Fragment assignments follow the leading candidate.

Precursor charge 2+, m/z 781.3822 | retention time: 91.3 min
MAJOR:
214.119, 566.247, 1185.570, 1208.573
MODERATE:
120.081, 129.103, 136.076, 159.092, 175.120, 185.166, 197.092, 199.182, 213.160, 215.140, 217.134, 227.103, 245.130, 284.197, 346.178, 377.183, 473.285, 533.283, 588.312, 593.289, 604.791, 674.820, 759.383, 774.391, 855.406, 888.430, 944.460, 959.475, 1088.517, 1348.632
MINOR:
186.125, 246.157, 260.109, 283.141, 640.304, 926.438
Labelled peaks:
* 136.076 = imm. Y
* 159.092 = imm. W
* 175.120 = y1
* 186.125 = a2
* 197.092 = b2-NH3
* 214.119 = b2
* 227.103 = int. PE
* 246.157 = y2
* 377.183 = b3
* 473.285 = y4
* 588.312 = y5
* 593.289 = y10++
* 674.820 = y11++
* 774.391 = y6
* 888.430 = y7
* 959.475 = y8
* 1088.517 = y9
* 1185.570 = y10
* 1348.632 = y11
ID: VNYPEANWDNLAR (near certain)
Mods: none | Molecular formula: C69H100N20O22 | Calculated mass: 1560.7321 Da | Precursor error: +11.4 ppm | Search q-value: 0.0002 | From protein: glutamyl aminopeptidase (NEMVEDRAFT_v1g207110, A7S5H5) | Protein positions: 378-390 | Species: Nematostella vectensis | Observed mass: 1560.750 Da | Order not fixed by the main ion series: V1-N2, N10-L11

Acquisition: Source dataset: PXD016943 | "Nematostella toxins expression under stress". The sample was sourced from Nematostella vectensis. Proteins were cut into peptides with trypsin. Mass spectrometer Q Exactive, fragmentation HCD.